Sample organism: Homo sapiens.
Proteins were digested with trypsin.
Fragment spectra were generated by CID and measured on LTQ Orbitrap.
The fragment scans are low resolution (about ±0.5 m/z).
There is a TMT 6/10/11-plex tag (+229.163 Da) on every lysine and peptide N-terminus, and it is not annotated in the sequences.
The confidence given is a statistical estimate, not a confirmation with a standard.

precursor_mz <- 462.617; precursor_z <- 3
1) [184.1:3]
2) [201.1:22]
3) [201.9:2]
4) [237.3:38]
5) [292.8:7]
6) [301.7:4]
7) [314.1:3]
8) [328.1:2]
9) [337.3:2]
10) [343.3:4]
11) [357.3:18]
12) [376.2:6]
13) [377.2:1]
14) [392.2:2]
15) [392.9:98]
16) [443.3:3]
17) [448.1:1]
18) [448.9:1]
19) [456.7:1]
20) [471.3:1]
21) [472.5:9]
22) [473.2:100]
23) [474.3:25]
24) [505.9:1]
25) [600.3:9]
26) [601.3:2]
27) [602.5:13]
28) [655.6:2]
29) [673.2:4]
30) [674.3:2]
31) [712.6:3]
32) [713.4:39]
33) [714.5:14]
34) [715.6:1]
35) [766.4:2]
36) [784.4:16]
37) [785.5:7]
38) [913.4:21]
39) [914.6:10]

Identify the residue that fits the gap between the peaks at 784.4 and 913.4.
The step is 129.0; glutamate (E) has residue mass 129.0 and matches it.

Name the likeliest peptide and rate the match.
IQEIAEPK
Confidence in the match: near certain, 99%

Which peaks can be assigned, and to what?
376.2 (y1+ +K), 473.2 (y2+ +P), 237.3 (y2++), 602.5 (y3+ +E), 301.7 (y3++), 673.2 (y4+ +A), 337.3 (y4++), 343.3 (b1+ +I), 471.3 (b2+ +Q), 600.3 (b3+ +E), 713.4 (b4+ +I), 357.3 (b4++), 784.4 (b5+ +A), 392.9 (b5++), 913.4 (b6+ +E), 328.1 (y4-H2O++), 443.3 (a2+), 377.2 (y1+ iso1), 474.3 (y2+ iso1), 601.3 (b3+ iso1), 674.3 (y4+ iso1), 714.5 (b4+ iso1), 785.5 (b5+ iso1)

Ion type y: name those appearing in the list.
y1, y2, y3 and y4.

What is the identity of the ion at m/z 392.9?
Peak m/z 392.9 -> b5++: the first 5 residues (IQEIA), charge 2+.

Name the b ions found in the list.
b1, b2, b3, b4, b5 and b6.

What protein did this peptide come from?
Hemogen (HEMGN, Q9BXL5), residues 301 to 308.